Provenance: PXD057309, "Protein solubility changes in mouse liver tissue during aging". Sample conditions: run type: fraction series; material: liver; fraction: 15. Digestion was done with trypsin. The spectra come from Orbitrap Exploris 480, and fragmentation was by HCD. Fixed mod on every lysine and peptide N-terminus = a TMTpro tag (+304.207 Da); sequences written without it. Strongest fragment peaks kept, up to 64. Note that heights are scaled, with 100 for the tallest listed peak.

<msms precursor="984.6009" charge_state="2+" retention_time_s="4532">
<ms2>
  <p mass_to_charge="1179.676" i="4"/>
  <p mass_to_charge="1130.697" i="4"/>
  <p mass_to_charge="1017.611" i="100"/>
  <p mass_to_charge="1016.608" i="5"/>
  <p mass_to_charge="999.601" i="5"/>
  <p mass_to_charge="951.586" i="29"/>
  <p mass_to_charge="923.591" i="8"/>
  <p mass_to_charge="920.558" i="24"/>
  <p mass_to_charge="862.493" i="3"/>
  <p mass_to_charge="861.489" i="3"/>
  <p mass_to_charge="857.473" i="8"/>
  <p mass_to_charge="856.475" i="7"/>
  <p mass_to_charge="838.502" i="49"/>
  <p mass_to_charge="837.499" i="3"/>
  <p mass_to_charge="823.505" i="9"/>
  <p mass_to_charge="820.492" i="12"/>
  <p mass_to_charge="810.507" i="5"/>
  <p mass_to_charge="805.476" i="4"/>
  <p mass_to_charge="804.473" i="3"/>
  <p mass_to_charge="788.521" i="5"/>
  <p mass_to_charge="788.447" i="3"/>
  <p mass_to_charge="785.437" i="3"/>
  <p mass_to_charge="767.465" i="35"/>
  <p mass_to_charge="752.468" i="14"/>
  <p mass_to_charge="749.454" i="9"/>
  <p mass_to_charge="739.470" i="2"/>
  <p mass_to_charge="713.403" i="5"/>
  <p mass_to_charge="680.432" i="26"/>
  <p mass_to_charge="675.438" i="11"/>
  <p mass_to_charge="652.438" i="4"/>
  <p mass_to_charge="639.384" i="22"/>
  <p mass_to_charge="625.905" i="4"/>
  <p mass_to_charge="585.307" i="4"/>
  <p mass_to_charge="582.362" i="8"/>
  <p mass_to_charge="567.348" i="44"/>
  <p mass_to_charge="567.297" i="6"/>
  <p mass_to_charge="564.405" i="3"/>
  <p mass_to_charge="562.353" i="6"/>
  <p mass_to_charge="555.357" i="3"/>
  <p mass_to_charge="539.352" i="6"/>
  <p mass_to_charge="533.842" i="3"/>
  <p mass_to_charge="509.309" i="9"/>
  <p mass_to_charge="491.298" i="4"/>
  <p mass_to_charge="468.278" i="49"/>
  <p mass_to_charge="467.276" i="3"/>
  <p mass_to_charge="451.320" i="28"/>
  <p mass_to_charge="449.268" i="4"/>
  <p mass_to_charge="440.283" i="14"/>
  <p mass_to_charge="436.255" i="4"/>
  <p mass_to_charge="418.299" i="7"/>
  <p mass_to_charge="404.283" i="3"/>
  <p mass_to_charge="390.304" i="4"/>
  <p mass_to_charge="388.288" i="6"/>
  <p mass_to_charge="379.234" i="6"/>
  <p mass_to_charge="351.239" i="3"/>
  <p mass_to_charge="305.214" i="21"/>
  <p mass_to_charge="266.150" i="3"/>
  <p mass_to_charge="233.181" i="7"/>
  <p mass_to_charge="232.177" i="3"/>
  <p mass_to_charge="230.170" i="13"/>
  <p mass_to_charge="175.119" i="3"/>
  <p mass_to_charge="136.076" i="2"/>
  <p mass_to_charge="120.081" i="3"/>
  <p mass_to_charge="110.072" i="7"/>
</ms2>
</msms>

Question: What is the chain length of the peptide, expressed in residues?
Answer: 13 residues in total.

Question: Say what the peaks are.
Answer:
y7	1017.611
b1	468.278
b5	838.502
b2	567.348
b4	767.465
b6	951.586
y1	451.320
b3	680.432
y6	920.558
y3	639.384
intact tag	305.214
y4	752.468
a1	440.283
b5-18	820.492
y5	823.505
b4-18	749.454
y7^2+	509.309
a6	923.591
y2	582.362
a2	539.352
PPALGM internal	567.297
AIPP internal	379.234
a5	810.507
PPALG internal	436.255
a3	652.438
y8	1130.697
PPA internal	266.150
imm Y	136.076
a4	739.470

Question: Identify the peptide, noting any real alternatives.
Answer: YVISAIPPALGMK
Chance of being right: 99%
Probable second peptide in the scan: GSILIPNMSSVLK, charge 2, m/z 984.10; its peaks: b2 449.268, b3 562.353, y2 564.405, b4 675.438, b5 788.521, y8 1179.676